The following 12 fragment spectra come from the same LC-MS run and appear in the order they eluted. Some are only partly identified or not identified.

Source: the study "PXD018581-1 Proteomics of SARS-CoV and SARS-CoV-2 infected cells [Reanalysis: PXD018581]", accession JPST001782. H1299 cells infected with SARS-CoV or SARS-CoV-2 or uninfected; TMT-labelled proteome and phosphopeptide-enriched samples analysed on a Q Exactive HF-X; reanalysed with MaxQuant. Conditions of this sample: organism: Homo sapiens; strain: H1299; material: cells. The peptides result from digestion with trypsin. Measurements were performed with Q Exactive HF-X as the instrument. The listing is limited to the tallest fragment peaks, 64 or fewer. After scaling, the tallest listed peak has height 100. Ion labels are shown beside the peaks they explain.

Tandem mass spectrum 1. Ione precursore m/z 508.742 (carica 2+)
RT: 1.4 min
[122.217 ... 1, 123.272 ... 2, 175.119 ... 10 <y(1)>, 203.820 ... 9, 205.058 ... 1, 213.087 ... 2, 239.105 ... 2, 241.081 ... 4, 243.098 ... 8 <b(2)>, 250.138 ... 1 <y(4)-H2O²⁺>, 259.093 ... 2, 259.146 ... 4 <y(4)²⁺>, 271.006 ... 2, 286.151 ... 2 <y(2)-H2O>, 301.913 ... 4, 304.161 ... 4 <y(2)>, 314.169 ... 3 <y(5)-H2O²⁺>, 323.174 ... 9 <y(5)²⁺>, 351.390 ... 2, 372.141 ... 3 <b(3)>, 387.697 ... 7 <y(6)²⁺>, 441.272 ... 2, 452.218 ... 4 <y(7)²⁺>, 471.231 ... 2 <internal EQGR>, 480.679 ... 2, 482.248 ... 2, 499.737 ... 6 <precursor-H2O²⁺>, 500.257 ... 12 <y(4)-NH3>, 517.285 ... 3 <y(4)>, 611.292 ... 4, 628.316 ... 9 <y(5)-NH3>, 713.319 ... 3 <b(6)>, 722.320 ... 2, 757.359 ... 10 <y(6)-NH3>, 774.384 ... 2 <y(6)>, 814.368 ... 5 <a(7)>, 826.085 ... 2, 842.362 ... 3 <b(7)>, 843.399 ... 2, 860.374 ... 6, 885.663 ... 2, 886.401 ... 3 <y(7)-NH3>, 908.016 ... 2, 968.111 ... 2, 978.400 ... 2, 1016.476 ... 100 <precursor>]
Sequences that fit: {"[Acetyl]-AEEQGRER": "confident"}
Monoisotopic mass: 1015.4683 Da
Share of listed intensity explained: 79%
Order taken from the database: G5-R6

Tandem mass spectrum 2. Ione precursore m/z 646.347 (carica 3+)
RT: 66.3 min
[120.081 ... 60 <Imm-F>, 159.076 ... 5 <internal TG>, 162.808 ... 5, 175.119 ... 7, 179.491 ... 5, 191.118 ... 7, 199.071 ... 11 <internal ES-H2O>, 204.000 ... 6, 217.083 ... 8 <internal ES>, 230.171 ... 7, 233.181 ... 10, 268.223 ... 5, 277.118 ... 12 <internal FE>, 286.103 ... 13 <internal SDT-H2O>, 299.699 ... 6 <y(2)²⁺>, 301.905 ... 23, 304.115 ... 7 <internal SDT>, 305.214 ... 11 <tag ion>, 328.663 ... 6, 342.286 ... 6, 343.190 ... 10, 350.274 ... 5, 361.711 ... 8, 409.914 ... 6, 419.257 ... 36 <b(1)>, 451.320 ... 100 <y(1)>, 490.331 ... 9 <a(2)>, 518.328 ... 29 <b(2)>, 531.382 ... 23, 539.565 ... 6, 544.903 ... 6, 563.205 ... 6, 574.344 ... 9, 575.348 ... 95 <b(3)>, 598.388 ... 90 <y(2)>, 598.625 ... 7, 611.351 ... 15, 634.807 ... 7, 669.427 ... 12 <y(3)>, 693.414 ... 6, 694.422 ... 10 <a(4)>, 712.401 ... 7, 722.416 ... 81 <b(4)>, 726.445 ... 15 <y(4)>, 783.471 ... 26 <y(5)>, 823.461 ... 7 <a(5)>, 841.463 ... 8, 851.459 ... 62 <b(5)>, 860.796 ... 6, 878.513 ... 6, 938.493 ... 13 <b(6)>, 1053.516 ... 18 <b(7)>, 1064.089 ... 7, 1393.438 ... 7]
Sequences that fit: {"[TMTpro]-NVGFESDTGGAFK[TMTpro]": "confident"}
Monoisotopic mass: 1936.0187 Da
Share of listed intensity explained: 75%
Order taken from the database: none

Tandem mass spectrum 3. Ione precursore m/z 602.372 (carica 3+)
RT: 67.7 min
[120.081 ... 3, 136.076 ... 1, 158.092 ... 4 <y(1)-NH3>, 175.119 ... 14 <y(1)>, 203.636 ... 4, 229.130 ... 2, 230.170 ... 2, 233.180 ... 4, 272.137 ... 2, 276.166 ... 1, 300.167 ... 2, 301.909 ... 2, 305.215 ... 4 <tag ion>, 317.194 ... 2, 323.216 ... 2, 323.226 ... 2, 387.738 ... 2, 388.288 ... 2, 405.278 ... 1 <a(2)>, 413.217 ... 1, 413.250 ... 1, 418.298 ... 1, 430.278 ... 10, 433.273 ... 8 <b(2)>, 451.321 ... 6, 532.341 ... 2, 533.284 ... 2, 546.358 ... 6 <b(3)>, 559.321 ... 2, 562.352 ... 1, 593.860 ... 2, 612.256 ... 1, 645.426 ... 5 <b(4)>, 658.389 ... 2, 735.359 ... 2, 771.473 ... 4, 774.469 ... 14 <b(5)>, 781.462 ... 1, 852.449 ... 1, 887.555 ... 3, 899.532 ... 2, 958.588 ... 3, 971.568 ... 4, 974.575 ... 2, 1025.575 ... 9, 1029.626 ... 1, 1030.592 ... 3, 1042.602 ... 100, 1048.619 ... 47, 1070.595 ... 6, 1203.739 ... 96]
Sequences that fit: {"[TMTpro]-GALVEVTHSK[TMTpro]R": "leaning"}

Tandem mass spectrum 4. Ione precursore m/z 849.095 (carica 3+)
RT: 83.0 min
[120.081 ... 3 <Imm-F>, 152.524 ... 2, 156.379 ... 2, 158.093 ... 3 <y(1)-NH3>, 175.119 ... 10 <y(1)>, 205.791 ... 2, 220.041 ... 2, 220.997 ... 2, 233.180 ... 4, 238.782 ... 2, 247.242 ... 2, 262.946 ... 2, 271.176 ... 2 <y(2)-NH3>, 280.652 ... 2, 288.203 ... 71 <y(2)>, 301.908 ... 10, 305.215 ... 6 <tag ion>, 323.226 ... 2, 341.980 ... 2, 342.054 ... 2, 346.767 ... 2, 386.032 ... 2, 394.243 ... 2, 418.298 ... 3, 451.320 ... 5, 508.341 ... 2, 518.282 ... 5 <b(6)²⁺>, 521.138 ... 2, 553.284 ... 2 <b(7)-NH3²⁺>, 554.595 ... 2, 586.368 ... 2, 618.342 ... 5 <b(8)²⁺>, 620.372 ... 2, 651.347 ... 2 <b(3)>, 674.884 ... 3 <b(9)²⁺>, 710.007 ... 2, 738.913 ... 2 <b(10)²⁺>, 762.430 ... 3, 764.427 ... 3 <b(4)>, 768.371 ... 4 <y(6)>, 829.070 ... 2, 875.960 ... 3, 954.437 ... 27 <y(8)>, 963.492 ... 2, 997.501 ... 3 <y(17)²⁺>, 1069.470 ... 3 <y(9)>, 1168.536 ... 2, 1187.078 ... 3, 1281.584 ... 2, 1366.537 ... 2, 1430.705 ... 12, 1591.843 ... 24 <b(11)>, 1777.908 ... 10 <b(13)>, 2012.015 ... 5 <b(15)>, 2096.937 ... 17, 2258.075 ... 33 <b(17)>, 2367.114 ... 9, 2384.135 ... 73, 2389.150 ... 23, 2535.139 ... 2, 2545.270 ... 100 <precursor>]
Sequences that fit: {"[TMTpro]-C[Carbamidomethyl]SVIRDSLLQDGEFSMDLR": "confident"}
Monoisotopic mass: 2544.2637 Da
Share of listed intensity explained: 60%
Order taken from the database: C1-S2, R5-D6, S7-L8, G12-E13, F14-S15, M16-D17

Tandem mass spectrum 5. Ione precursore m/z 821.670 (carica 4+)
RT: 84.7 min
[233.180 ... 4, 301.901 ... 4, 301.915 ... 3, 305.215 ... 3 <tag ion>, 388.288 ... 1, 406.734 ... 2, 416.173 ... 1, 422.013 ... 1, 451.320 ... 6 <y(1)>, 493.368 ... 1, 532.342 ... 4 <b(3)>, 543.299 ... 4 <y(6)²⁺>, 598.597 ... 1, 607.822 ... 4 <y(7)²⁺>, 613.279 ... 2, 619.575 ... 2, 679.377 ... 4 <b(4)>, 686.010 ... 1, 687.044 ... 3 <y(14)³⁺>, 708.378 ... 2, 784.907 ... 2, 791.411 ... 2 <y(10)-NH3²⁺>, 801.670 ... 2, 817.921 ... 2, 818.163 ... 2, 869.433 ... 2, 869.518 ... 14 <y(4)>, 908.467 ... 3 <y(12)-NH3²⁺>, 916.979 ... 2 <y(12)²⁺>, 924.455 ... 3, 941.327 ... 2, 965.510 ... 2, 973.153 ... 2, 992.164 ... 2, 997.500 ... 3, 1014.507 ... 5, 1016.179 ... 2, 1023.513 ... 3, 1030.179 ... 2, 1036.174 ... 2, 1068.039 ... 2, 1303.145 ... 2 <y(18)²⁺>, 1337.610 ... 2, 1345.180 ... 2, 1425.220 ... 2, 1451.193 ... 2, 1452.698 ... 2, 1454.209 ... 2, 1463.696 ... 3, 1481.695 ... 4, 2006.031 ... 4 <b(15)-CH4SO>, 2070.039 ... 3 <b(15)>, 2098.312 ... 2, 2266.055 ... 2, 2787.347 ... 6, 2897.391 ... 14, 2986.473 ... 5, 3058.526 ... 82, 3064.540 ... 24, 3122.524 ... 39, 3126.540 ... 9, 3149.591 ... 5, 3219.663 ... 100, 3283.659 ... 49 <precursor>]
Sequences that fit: {"[TMTpro]-GGLM[Oxidation]QC[Carbamidomethyl]EELIAYLRDESEFRDK[TMTpro]": "fairly confident"}
Monoisotopic mass: 3282.6510 Da
Share of listed intensity explained: 23%
Order taken from the database: G1-L3, Q5-E8, A11-D15, S17-E18, F19-D21

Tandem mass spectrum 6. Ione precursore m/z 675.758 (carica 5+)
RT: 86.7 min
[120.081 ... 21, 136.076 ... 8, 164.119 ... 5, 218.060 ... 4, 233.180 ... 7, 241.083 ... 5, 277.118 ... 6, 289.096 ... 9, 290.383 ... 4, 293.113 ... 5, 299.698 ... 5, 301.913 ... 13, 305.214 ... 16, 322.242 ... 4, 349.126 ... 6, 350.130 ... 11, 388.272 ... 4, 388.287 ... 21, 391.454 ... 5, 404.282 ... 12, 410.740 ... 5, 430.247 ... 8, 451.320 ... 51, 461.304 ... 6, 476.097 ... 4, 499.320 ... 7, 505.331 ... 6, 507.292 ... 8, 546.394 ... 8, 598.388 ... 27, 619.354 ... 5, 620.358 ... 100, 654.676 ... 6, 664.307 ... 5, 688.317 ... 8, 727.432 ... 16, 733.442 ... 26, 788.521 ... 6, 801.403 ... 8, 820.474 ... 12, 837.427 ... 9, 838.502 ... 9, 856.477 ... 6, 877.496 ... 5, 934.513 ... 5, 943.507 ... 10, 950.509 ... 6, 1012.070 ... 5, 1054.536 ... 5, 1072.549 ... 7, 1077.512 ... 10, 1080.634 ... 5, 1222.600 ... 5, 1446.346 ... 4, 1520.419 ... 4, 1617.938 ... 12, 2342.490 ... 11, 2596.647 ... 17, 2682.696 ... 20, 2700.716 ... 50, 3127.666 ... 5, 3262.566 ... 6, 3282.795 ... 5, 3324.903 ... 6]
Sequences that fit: unassigned

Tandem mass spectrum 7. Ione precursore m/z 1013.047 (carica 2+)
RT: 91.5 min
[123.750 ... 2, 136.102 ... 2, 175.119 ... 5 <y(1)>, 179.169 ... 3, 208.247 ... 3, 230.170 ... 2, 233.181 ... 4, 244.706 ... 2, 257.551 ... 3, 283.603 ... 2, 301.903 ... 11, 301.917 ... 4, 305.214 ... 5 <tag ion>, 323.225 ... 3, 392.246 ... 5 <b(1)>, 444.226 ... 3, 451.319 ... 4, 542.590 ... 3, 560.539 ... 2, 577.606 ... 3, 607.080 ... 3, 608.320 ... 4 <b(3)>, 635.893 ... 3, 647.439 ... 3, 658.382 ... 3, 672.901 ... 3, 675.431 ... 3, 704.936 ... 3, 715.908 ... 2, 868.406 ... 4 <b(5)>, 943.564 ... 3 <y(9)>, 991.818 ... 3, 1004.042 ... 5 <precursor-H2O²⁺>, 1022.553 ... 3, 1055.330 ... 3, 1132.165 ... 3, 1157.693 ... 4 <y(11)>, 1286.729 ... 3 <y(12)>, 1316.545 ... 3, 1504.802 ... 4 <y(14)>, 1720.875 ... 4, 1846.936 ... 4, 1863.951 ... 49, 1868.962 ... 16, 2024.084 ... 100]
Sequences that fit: {"[TMTpro]-SESMEITESLVLGLGR": "fairly confident"}
Monoisotopic mass: 2024.0784 Da
Share of listed intensity explained: 14%
Order taken from the database: I6-T7, E8-G15

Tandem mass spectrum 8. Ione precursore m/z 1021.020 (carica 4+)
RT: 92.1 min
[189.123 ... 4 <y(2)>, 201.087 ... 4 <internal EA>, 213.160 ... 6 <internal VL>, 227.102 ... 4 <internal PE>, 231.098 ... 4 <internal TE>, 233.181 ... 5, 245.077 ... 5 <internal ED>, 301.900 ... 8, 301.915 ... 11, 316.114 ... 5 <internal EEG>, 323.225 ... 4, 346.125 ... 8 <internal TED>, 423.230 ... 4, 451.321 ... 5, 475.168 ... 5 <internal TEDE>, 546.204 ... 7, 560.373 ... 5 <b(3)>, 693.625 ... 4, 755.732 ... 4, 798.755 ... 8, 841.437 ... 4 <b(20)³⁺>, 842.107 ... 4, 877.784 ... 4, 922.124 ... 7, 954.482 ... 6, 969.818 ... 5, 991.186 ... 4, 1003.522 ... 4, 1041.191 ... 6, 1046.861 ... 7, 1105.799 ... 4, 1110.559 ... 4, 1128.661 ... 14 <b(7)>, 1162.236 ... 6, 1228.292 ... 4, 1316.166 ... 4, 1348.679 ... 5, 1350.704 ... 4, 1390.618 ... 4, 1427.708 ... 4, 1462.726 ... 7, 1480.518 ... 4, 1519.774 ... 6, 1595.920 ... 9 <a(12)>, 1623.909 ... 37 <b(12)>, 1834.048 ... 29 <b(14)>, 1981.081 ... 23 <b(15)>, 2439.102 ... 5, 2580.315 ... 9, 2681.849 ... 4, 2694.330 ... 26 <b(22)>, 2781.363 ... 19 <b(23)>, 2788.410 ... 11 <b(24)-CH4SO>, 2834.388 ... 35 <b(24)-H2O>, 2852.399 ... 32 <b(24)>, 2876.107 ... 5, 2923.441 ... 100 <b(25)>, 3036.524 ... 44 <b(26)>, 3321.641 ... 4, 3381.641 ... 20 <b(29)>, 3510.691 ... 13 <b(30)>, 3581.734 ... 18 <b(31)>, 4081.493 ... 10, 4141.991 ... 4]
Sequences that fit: {"[TMTpro]-AALFQHRPPGPFPIM[Oxidation]GPEEEGDSAAITEDEAVLVLG": "fairly confident"}
Monoisotopic mass: 4080.0475 Da
Share of listed intensity explained: 70%
Order taken from the database: A1-L3, F4-R7, P8-F12, P13-I14, G16-E20, G21-D22, T27-D29, V32-V34, L35-G36

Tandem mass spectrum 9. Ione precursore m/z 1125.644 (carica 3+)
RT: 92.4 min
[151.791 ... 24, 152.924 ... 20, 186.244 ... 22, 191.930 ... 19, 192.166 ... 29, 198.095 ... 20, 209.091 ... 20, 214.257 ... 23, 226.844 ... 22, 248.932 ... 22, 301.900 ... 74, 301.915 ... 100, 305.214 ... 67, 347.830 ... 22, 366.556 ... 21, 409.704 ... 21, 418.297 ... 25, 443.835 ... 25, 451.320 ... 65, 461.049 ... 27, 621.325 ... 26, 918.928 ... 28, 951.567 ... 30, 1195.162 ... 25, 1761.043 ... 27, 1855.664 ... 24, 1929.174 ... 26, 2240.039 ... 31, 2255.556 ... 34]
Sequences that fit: no peptide assigned

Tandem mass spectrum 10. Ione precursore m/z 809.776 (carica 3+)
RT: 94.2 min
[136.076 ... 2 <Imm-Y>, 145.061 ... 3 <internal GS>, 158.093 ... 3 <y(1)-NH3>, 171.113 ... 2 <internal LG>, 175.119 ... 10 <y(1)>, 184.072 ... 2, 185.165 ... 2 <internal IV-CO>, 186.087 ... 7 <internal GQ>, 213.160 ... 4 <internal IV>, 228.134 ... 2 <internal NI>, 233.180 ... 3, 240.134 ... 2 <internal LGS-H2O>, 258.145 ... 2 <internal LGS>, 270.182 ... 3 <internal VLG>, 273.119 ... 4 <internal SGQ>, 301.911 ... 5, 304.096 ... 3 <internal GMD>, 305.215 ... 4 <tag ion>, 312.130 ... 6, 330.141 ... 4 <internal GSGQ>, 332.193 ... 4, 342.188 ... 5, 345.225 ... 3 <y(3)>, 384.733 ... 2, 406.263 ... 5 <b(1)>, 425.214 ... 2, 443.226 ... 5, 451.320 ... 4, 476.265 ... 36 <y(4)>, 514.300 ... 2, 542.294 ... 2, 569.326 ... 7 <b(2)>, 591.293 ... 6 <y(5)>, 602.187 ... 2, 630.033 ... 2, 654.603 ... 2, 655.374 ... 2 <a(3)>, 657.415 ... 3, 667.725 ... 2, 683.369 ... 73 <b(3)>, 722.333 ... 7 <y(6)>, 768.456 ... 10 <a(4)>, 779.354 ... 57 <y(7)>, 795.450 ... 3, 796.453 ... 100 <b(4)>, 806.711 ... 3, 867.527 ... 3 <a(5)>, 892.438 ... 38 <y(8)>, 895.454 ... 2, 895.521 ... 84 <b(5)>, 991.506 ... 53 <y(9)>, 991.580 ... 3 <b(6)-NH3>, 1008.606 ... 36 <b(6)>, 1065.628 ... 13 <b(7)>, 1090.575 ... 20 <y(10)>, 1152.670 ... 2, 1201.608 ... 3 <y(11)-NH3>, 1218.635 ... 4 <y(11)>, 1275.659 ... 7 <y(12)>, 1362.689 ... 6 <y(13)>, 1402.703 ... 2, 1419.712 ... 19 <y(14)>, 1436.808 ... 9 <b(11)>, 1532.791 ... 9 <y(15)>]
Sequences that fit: {"[TMTpro]-TYNIVLGSGQVVLGMDMGLR": "confident"}
Monoisotopic mass: 2426.2986 Da
Share of listed intensity explained: 91%
Order taken from the database: G18-L19

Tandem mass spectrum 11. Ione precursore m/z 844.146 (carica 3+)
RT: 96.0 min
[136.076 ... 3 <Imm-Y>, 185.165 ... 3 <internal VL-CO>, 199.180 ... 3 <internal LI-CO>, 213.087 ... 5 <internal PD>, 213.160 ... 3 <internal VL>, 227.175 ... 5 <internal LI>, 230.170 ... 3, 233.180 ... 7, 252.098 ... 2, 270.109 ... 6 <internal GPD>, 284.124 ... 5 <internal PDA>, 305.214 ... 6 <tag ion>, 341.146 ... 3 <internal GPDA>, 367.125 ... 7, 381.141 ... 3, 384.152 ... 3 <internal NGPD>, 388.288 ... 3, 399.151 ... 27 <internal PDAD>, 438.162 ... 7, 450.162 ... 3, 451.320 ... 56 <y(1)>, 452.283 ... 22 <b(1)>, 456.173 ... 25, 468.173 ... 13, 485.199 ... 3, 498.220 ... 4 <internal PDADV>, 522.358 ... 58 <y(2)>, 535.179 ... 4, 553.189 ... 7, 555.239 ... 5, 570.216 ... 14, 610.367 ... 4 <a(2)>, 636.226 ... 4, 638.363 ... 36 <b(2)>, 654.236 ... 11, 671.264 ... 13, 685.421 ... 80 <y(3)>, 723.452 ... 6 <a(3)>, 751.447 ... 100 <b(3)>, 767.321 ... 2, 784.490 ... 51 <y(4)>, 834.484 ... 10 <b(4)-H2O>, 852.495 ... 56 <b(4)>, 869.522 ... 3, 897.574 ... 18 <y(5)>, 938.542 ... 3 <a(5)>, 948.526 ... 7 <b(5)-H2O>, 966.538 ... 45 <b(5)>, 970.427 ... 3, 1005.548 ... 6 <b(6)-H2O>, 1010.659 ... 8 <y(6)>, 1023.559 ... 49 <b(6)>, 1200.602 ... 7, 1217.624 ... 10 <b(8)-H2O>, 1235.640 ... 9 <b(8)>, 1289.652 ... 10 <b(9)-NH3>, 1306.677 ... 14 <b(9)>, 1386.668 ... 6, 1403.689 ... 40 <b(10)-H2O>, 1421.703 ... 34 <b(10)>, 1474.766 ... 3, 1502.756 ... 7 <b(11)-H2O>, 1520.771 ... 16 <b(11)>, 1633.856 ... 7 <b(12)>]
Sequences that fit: {"[TMTpro]-FWITNGPDADVLIVYAK[TMTpro]": "confident"}
Monoisotopic mass: 2529.4128 Da
Share of listed intensity explained: 84%
Order taken from the database: P7-D8

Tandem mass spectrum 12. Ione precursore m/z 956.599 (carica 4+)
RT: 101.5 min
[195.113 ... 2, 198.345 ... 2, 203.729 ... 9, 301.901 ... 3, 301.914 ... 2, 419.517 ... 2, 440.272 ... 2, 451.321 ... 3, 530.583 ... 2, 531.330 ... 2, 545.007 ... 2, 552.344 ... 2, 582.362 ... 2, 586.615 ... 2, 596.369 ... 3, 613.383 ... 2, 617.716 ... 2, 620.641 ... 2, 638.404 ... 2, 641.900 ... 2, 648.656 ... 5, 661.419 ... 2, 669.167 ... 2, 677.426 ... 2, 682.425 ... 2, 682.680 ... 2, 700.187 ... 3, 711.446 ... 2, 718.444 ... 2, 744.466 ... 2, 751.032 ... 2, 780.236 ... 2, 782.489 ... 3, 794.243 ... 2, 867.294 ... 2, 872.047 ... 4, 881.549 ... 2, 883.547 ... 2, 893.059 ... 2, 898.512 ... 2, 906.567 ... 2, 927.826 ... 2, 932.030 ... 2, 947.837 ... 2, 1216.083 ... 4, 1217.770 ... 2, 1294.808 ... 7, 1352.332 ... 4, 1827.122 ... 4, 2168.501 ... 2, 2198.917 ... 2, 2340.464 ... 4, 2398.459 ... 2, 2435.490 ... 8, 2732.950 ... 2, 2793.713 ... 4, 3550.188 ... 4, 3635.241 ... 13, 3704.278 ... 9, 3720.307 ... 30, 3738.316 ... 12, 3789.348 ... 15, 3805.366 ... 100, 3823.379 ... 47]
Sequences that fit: unidentified